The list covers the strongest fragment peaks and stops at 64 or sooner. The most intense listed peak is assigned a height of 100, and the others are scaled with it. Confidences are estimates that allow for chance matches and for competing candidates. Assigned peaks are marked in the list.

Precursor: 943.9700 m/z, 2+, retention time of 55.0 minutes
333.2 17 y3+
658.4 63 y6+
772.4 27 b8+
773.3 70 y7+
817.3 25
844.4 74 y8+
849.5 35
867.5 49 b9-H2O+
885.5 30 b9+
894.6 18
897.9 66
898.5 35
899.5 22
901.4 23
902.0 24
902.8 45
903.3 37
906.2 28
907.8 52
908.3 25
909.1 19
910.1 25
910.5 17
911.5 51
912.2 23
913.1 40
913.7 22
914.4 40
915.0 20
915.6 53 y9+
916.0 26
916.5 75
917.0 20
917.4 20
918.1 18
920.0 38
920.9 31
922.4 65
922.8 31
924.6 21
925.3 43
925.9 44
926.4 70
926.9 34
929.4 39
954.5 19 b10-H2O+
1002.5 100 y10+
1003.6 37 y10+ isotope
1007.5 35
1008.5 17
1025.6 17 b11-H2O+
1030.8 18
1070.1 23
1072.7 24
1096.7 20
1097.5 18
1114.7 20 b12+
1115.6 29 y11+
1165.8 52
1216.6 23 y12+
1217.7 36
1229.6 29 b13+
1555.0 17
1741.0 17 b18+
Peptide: DQIAATATISAADPEVGEK
Estimated confidence: 0.99
Modified residues: none
Molecular formula: C79H131N21O32
Calculated monoisotopic mass: 1885.9269 Da
Precursor mass error: -0.8 ppm
Bonds covered: 9 of 18
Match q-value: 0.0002
Protein: Chaperonin GroEL (groEL, B7GPR8)
Residues: 141-159
Taxon: Bifidobacterium longum
Observed mass: 1885.925 Da
Order not shown by the fragments: D1-A7, P14-V16, G17-E18

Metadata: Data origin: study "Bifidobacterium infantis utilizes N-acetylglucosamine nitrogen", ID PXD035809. Species listed for the study: Bifidobacterium longum subsp. infantis and Bifidobacterium longum subsp. infantis ATCC 15697 = JCM 1222 = DSM 20088. Mid-exponential cell pellets, PBS-washed, lysed in SDS and sonicated; S-Trap reduction, alkylation and trypsin digestion; ZipTip C18 cleanup; Easy-nLC 1000 nanoLC on Orbitrap Fusion, label-free, PEAKS search with 15N as a variable modification. Recorded for this sample: strain: ATCC 15697 (UMA 272); material: cells; medium: modified MRS with L-cysteine 0.03% only; time: mid-exponential phase. Proteins were subjected to digestion with trypsin. Source instrument: Orbitrap Fusion. Expect fragment mass errors of up to 0.5 m/z.